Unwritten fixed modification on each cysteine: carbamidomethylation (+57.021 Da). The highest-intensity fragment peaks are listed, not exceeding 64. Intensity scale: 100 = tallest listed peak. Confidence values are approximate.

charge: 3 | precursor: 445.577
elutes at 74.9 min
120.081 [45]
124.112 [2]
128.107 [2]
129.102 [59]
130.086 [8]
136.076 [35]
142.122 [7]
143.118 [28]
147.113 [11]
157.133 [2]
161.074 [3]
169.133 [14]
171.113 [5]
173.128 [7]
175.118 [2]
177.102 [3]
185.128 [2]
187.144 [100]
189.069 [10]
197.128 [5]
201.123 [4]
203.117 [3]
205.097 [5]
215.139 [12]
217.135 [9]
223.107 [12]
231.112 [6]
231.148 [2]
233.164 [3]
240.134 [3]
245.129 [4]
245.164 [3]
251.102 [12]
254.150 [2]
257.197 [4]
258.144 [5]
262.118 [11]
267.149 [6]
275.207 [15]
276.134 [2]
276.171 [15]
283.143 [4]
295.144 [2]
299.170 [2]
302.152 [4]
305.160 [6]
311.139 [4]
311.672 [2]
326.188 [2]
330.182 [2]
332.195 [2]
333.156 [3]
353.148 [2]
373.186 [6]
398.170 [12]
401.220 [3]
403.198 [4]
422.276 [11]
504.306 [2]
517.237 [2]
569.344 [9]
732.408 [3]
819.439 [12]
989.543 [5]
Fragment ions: 147.113: y1; 275.207: y2; 422.276: y3; 569.344: y4; 732.408: y5; 819.439: y6; 989.543: y8; 215.139: b2; 403.198: b4; 129.102: y1-H2O; 130.086: y1-NH3; 257.197: y2-H2O; 401.220: y6-H2O^2; 197.128: b2-H2O; 187.144: a2; 143.118: internal GI-CO; 161.074: internal MG-CO; 171.113: internal GI; 173.128: internal IS-CO; 189.069: internal MG; 201.123: internal IS; 223.107: internal SY-CO; 240.134: internal GIS-H2O; 251.102: internal SY; 258.144: internal GIS; 267.149: internal FF-CO; 276.171: internal FK; 283.143: internal YF-CO; 295.144: internal FF; 302.152: internal LMG; 311.139: internal YF; 398.170: internal SYF; 120.081: Imm-F; 136.076: Imm-Y
Sequence: TLMGISYFFKK
Confidence in the match: 99%
Chemical formula: C65H99N13O15S | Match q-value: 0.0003 | Protein match: Long-chain-fatty-acid--CoA ligase, putative (TDE_0942, Q73P57) | Organism: Treponema denticola | Neutral mass: 1333.709 Da

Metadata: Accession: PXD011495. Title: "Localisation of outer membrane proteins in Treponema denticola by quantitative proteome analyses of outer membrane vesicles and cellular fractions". Source species: Treponema denticola ATCC 35405. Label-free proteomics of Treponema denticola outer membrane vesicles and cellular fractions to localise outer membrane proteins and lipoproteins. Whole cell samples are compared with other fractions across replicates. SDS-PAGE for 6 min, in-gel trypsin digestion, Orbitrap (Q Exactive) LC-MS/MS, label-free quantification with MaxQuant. Recorded for this sample: strain: ATCC 35405. Enzymatic digestion was performed using trypsin. Instrument | Q Exactive.